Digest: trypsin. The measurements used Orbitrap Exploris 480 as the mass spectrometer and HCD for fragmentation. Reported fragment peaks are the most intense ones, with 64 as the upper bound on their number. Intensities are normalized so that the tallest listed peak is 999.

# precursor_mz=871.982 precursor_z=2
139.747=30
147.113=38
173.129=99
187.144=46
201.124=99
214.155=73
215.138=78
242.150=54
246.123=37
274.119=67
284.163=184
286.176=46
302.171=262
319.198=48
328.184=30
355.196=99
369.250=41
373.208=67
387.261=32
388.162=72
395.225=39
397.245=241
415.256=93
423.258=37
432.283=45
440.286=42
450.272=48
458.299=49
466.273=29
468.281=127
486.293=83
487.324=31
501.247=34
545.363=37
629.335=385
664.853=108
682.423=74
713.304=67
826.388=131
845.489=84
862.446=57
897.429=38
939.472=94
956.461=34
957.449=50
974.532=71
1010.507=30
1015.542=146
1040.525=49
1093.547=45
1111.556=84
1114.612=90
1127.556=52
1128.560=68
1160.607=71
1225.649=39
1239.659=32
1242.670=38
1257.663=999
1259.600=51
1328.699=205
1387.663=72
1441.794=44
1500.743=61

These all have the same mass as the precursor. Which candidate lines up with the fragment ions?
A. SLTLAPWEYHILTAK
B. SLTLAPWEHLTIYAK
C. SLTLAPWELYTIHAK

Select A (SLTLAPWEYHILTAK). Number of matched b and y ions: 17 for A, 13 for B and 13 for C.

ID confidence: very strong
Marked peaks: 147.113 -> y(1), 173.129 -> a(2), 187.144 -> int(LT-CO), 201.124 -> b(2), 215.138 -> int(LT), 284.163 -> b(3)-H2O, 286.176 -> int(TLA), 302.171 -> b(3), 319.198 -> y(3), 387.261 -> a(4), 397.245 -> b(4)-H2O, 415.256 -> b(4), 432.283 -> y(4), 458.299 -> a(5), 468.281 -> b(5)-H2O, 486.293 -> b(5), 545.363 -> y(5), 629.335 -> y(10)++, 664.853 -> y(11)++, 682.423 -> y(6), 713.304 -> int(PWEYH), 826.388 -> int(PWEYHI), 845.489 -> y(7), 974.532 -> y(8), 1160.607 -> y(9), 1239.659 -> y(10)-H2O, 1257.663 -> y(10), 1328.699 -> y(11), 1441.794 -> y(12)